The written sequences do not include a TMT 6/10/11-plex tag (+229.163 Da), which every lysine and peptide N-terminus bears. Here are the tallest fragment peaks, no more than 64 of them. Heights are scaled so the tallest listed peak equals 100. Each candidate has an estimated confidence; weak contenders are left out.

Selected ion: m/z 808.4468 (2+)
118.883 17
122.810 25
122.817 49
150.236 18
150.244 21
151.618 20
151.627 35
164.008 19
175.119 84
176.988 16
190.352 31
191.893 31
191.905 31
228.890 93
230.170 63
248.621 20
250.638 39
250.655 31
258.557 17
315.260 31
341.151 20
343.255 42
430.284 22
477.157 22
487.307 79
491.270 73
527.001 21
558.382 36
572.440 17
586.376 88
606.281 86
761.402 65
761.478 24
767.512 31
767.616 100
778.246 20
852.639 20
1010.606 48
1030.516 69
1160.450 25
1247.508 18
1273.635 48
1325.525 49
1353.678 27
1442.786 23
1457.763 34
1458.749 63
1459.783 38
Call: ISGVPIVN(+0.98)NTTDR
Probability correct: 99%
Calculated monoisotopic mass: 1614.8780 Da; Precursor mass error: +0.7 ppm; Intensity explained: 37%; Bond coverage: 6 of 12; Source protein: Inosine-5'-monophosphate dehydrogenase (guaB, A0AAC9M2A7); Protein positions: 122-134; Observed mass: 1614.879 Da
Peak assignments: y1 at 175.119 | whole tag at 230.170 | a1 at 315.260 | b1 at 343.255 | b2 at 430.284 | b3 at 487.307 | a4 at 558.382 | b4 at 586.376 | y5 at 606.281 | b8 at 1010.606 | y9 at 1030.516 | y12 at 1273.635

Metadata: The sample was obtained from Lacticaseibacillus rhamnosus. Experimental condition: strain: BS-Pro-8 (KCTC 15876BP); material: bacterial vesicles (extracellular vesicles and cell-derived vesicles, pooled); method: TMT 6-plex, nano-LC C18, Orbitrap Exploris 480; tmt channels: extracellular vesicles and cell-derived vesicles. The digest was prepared with trypsin. The spectra were recorded with HCD fragmentation.